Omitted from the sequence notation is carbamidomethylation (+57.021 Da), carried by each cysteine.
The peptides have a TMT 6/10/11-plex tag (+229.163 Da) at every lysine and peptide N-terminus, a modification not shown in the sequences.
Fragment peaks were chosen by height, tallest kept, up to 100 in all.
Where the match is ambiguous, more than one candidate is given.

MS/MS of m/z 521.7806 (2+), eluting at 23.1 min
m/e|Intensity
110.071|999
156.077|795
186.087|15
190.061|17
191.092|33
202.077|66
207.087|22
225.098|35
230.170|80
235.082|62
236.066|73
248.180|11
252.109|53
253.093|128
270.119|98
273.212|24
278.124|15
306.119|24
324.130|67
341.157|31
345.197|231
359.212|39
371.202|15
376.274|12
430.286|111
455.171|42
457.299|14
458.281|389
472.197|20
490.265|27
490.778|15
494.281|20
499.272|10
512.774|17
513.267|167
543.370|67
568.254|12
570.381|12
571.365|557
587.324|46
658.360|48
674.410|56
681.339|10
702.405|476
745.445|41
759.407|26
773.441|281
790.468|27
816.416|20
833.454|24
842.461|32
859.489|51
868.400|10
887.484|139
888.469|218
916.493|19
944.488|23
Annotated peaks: 156.077 (y1 +H), 270.119 (y2 +N), 341.157 (y3 +A), 472.197 (y4 +M), 345.197 (b1 +D), 458.281 (b2 +I), 571.365 (b3 +I), 702.405 (b4 +M), 773.441 (b5 +A), 887.484 (b6 +N), 252.109 (y2-H2O), 253.093 (y2-NH3), 324.130 (y3-NH3), 455.171 (y4-NH3), 568.254 (y5-NH3), 681.339 (y6-NH3), 430.286 (a2), 543.370 (a3), 674.410 (a4), 745.445 (a5), 859.489 (a6), 512.774 (precursor-H2O^2+), 513.267 (precursor-NH3^2+), 186.087 (int. AN), 110.071 (immonium H), 230.170 (cleaved tag)
Possible peptides:
1. DIIMANH (high)
Mods: only the fixed ones | Molecular formula: C42[13C]4H76N11[15N]O13S | Monoisotopic mass: 1041.5480 Da | Intensity explained: 83% | Observed mass: 1041.547 Da

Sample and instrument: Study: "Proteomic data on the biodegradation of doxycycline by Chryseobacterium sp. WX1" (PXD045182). Sample origin: Chryseobacterium sp. P567. The sample: strain: WX1; material: cells; time: 24 h; medium: doxycycline degradation medium. Protein digestion was performed with trypsin. Setup: Orbitrap Exploris 480, HCD.